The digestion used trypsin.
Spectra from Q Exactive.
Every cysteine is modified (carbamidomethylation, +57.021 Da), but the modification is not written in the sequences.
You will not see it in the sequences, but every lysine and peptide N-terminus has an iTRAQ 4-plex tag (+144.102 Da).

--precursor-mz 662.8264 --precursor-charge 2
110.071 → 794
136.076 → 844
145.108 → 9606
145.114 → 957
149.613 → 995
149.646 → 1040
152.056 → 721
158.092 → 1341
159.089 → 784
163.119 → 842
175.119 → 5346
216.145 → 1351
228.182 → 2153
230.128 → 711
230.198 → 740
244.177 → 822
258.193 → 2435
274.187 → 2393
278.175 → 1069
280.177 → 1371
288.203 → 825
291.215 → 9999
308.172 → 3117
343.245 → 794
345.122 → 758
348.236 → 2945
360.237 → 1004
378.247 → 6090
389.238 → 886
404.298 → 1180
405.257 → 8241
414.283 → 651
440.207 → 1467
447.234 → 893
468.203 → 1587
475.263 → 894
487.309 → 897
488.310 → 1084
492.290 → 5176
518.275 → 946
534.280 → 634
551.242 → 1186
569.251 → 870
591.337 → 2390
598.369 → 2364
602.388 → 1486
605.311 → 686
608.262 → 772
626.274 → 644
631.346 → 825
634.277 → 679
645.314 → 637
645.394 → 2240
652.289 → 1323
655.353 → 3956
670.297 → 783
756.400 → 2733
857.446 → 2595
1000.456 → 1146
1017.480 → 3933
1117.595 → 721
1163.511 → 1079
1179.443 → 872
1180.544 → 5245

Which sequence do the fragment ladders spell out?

For precursor m/z 662.8264 and charge 2+: neutral mass 1323.638 Da.

y series, reading in from the C-terminus, initial value water plus a proton (19.018):
y1 291.215: +272.197 = K(+144.10)
y2 378.247: +87.032 = S
y3 492.290: +114.043 = N
y4 655.353: +163.063 = Y
y5 756.400: +101.047 = T
y6 857.446: +101.046 = T
y7 1017.480: +160.034 = C(+57.02)
From the final y ion to the full peptide (MH+): 307.17 = Y with the terminal +144.10

b ladder from the N-terminus, baseline proton = 1.007:
b1 308.172: +307.165 = Y with the terminal +144.10
b2 468.203: +160.031 = C(+57.02)
b3 569.251: +101.048 = T
b4 670.297: +101.046 = T

The spectrum is assigned to YCTTYNSK, calculated mass 1323.637 Da.

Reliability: 99%
Identified fragments: {"291.215": "y1", "145.108": "cleaved tag", "378.247": "y2", "492.290": "y3", "655.353": "y4", "1017.480": "y7", "308.172": "b1", "756.400": "y5", "857.446": "y6", "274.187": "y1-NH3", "468.203": "b2", "440.207": "a2", "280.177": "a1", "652.289": "b4-H2O", "551.242": "b3-H2O", "1000.456": "y7-NH3", "360.237": "y2-H2O", "475.263": "y3-NH3", "569.251": "b3", "136.076": "Imm-Y", "670.297": "b4"}